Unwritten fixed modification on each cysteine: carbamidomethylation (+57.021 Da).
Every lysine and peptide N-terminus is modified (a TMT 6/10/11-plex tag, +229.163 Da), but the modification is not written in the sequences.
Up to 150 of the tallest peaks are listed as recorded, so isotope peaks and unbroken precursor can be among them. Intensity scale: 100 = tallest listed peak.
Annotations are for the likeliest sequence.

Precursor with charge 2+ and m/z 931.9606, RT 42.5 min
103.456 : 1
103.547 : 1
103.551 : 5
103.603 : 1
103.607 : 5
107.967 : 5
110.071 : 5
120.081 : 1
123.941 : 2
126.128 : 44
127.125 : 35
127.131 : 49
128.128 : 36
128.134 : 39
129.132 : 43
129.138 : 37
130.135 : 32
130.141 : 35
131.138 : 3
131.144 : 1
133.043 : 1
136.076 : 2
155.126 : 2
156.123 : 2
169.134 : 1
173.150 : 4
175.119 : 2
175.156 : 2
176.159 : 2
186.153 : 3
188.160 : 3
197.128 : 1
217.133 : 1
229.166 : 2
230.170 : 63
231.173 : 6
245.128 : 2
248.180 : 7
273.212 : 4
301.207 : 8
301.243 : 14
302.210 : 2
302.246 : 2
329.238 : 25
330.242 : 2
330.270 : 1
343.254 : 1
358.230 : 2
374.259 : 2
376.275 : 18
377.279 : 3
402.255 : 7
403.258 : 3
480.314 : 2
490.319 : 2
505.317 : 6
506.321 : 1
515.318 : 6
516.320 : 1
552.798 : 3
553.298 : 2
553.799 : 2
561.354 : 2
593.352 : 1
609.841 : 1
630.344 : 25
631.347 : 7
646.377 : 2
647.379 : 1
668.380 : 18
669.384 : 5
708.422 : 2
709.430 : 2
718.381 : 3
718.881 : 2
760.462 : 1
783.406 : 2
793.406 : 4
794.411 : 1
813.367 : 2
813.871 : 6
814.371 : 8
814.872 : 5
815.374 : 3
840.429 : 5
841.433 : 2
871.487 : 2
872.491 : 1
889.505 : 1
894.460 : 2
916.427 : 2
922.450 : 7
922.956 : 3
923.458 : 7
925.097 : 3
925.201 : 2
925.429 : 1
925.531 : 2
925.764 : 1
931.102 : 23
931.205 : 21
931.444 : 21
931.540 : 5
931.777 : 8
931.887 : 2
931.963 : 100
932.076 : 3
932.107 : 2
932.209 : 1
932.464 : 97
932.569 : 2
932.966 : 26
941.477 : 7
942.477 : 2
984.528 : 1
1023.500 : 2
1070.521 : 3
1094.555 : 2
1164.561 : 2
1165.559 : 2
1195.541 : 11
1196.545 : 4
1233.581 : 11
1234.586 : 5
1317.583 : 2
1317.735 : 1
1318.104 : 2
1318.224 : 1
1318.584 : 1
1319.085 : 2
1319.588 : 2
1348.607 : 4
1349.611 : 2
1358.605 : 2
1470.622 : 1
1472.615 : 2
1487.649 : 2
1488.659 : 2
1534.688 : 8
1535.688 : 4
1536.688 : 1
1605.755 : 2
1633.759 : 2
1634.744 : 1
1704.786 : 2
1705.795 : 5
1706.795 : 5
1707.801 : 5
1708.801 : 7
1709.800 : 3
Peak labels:
* 376.275 = y1+ +K
* 505.317 = y2+ +E
* 668.380 = y3+ +Y
* 783.406 = y4+ +D
* 840.429 = y5+ +G
* 941.477 = y6+ +T
* 1070.521 = y7+ +E
* 1233.581 = y8+ +Y
* 1348.607 = y9+ +D
* 1534.688 = y10+ +W
* 329.238 = b1+ +V
* 515.318 = b2+ +W
* 630.344 = b3+ +D
* 793.406 = b4+ +Y
* 922.450 = b5+ +E
* 1023.500 = b6+ +T
* 1195.541 = b8+ +GD
* 1358.605 = b9+ +Y
* 1487.649 = b10+ +E
* 301.243 = a1+
* 894.460 = a5+
* 931.963 = p++
* 136.076 = imm Y
* 230.170 = intact tag
* 126.128 = tag reporter
* 127.125 = tag reporter
* 127.131 = tag reporter
* 128.128 = tag reporter
* 128.134 = tag reporter
* 129.132 = tag reporter
* 129.138 = tag reporter
* 130.135 = tag reporter
* 130.141 = tag reporter
* 131.138 = tag reporter
* 131.144 = tag reporter
* 231.173 = intact tag iso1
* 302.246 = a1+ iso1
* 330.242 = b1+ iso1
* 377.279 = y1+ iso1
* 506.321 = y2+ iso1
* 516.320 = b2+ iso1
* 631.347 = b3+ iso1
* 669.384 = y3+ iso1
* 794.411 = b4+ iso1
* 841.433 = y5+ iso1
* 923.458 = b5+ iso1
* 942.477 = y6+ iso1
* 1196.545 = b8+ iso1
* 1234.586 = y8+ iso1
* 1349.611 = y9+ iso1
* 1488.659 = b10+ iso1
* 1535.688 = y10+ iso1
* 1536.688 = y10+ iso2
Peptide call: VWDYETGDYEK (99%)
Modifications: only the fixed ones
Formula: C80[13C]8H125N15[15N]2O27
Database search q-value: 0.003
Source protein: Lissencephaly-1 homolog (Lis1, A0A977J6B7)
Residues: 134-144
Observed mass: 1861.907 Da
Residues the ladder does not order: none

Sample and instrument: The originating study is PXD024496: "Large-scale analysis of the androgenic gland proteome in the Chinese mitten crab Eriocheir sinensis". Sample origin: Eriocheir sinensis. Protease for the digest: trypsin. Acquisition: HCD on Q Exactive HF.